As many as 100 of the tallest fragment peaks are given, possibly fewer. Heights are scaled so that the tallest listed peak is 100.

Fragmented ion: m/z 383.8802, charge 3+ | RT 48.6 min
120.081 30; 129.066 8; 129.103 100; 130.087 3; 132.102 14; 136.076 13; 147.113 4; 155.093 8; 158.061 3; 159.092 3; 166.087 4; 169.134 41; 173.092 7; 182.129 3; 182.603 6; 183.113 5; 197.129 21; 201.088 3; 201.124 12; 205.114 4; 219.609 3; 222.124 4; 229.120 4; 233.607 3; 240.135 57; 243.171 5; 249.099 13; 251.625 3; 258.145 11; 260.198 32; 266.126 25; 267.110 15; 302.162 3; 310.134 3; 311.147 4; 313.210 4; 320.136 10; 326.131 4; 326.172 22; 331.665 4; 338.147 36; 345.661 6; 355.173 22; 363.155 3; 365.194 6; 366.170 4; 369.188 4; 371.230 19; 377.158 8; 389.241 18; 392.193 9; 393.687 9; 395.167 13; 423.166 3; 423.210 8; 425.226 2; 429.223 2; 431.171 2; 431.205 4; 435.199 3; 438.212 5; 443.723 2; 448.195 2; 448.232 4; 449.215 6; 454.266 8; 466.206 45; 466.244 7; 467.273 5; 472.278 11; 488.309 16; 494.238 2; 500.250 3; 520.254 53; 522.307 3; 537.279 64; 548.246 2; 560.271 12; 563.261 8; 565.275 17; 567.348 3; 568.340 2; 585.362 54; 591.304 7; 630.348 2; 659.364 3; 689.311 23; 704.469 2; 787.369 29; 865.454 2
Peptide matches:
1. AEHQVPVEKL, probability 99%
Modified residues: none
Chemical formula: C51H84N14O16
Matched intensity: 38%
Cleavages seen: 8 of 9
Observed mass: 1148.619 Da
Ion assignments:
  132.102 y1
  260.198 y2
  389.241 y3
  488.309 y4
  585.362 y5
  201.088 b2
  338.147 b3
  466.206 b4
  233.607 b4++
  565.275 b5
  331.665 b6++
  243.171 y2-NH3
  371.230 y3-H2O
  567.348 y5-H2O
  568.340 y5-NH3
  320.136 b3-H2O
  448.195 b4-H2O
  548.246 b5-NH3
  173.092 a2
  438.212 a4
  537.279 a5
  326.172 internal PVE
  365.194 internal HQV
  377.158 internal EHQ-H2O
  395.167 internal EHQ
  454.266 internal PVEK
  494.238 internal EHQV

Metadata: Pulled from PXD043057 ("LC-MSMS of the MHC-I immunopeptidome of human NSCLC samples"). This sample is of Homo sapiens origin. Sample details: material: lung tumor tissue; clinical group: non-small cell lung carcinoma; extract: MHC class I immunoprecipitation (W6/32), eluted peptides. Which protease was used? None; the peptides were measured undigested. The mass spectrometer used for acquisition was orbitrap.